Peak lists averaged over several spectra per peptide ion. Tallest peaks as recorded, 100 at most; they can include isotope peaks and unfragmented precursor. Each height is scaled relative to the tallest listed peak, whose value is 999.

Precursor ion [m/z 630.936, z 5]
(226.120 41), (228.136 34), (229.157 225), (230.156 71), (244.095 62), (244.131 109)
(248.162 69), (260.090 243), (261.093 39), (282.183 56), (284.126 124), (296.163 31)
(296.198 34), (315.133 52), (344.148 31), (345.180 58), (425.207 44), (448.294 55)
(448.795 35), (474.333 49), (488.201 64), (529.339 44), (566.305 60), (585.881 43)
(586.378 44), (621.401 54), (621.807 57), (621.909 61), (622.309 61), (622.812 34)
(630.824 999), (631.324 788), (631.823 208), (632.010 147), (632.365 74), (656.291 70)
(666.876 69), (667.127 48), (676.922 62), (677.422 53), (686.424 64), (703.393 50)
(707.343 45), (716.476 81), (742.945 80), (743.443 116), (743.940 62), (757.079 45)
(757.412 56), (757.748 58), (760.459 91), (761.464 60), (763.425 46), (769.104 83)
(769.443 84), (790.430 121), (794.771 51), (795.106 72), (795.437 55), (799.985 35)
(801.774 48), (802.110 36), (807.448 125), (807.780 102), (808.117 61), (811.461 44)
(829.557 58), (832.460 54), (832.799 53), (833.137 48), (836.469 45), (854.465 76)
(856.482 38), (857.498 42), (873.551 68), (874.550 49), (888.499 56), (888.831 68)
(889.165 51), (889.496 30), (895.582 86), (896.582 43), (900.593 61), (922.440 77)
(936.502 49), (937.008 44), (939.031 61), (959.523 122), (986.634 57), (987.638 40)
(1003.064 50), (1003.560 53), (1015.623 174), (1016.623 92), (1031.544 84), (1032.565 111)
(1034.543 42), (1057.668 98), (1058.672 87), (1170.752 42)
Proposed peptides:
#1 SGDIDPAIIFHLHDTLGM(+15.99)SVDAINKLLTK [strong, 90%]
Theoretical neutral mass: 3149.6431 Da | Share of listed intensity explained: 27% | From protein: Acetate kinase (ackA, P0A6A3) | Order taken from the database: S1-D3, I4-D5, P6-A7, F10-L12, H13-L16, G17-V20, N24-K25, T28-K29
Peak annotations:
b3 260.090
y4-NH3++ 229.157
y9 1015.623
DPA internal 284.126
y9 isotope 1016.623
y6 716.476
y21+++ isotope 795.106
b7 656.291
y2 248.162
y24+++ isotope 888.831
b5 488.201
y8 900.593
y7 829.557
y20+++ 2nd isotope 757.748
y24+++ 888.499
y20+++ isotope 757.412
PAI internal 282.183
y21+++ 2nd isotope 795.437
y22+++ 832.460
y22+++ isotope 832.799
y21+++ 794.771
y24+++ 2nd isotope 889.165
y13++ 703.393
y4 474.333
y17++ 936.502
y22+++ 2nd isotope 833.137
y20+++ 757.079
y17++ isotope 937.008
b3 isotope 261.093
DID internal 344.148
y24+++ 3rd isotope 889.496

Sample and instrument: Sample source (organism): Escherichia coli. Fragmentation method: HCD.